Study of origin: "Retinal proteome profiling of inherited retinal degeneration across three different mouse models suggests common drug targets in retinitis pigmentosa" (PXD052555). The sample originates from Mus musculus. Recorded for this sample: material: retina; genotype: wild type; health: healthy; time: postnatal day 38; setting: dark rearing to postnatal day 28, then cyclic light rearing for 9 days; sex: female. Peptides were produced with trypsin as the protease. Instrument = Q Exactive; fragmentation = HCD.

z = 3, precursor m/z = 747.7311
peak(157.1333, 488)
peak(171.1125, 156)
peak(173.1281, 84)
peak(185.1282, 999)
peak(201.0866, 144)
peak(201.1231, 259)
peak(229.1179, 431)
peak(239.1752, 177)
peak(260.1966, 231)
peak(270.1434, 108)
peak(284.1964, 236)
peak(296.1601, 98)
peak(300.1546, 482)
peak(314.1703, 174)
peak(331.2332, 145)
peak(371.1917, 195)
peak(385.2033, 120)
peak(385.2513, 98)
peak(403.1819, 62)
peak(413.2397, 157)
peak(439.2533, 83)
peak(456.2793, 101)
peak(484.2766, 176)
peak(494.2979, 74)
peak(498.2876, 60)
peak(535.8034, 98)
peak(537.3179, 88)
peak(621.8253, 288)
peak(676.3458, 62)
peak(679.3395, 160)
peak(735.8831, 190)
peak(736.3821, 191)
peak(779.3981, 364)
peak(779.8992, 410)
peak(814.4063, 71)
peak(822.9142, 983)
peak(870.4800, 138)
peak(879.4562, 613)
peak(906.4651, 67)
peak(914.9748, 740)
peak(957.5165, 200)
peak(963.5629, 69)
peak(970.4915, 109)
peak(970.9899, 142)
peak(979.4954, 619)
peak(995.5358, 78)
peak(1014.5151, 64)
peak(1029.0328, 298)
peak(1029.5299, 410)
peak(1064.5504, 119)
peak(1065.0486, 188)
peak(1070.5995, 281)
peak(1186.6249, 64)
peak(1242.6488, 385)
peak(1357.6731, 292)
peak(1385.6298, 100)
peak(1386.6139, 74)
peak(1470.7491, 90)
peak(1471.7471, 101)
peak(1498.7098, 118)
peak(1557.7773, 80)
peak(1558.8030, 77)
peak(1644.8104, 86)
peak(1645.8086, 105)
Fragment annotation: 157.1333 = a2; 171.1125 = int AV; 173.1281 = int LS-CO; 185.1282 = b2; 201.0866 = int EA; 201.1231 = int LS; 229.1179 = int VE; 260.1966 = y2; 284.1964 = b3; 296.1601 = int EAL-H2O; 300.1546 = int AVE; 314.1703 = int EAL; 331.2332 = y3; 371.1917 = int AVEA; 403.1819 = int SSLD; 413.2397 = b4; 456.2793 = a5; 484.2766 = b5; 494.2979 = y4; 535.8034 = y9 2+; 621.8253 = y11 2+; 679.3395 = y12 2+; 735.8831 = y13 2+; 736.3821 = y13 2+ isotope; 779.3981 = y14 2+; 779.8992 = y14 2+ isotope; 814.4063 = y15-NH3 2+; 822.9142 = y15 2+; 870.4800 = y7; 879.4562 = y16 2+; 906.4651 = y17-NH3 2+; 914.9748 = y17 2+; 957.5165 = y8; 970.4915 = y18-H2O 2+; 970.9899 = y18-NH3 2+; 979.4954 = y18 2+; 1029.0328 = y19 2+; 1029.5299 = y19 2+ isotope; 1064.5504 = y20 2+; 1065.0486 = y20 2+ isotope; 1070.5995 = y9; 1242.6488 = y11; 1357.6731 = y12; 1470.7491 = y13; 1471.7471 = y13 isotope; 1557.7773 = y14; 1644.8104 = y15; 1645.8086 = y15 isotope
Putative peptide: LAVEALSSLDGDLSGRYYALK
Probability: 0.99
Modified residues: none | Formula: C100H161N25O33 | Matched intensity: 90% | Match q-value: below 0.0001 | Source protein: Creatine kinase B-type (Ckb, Q04447) | Organism: Mus musculus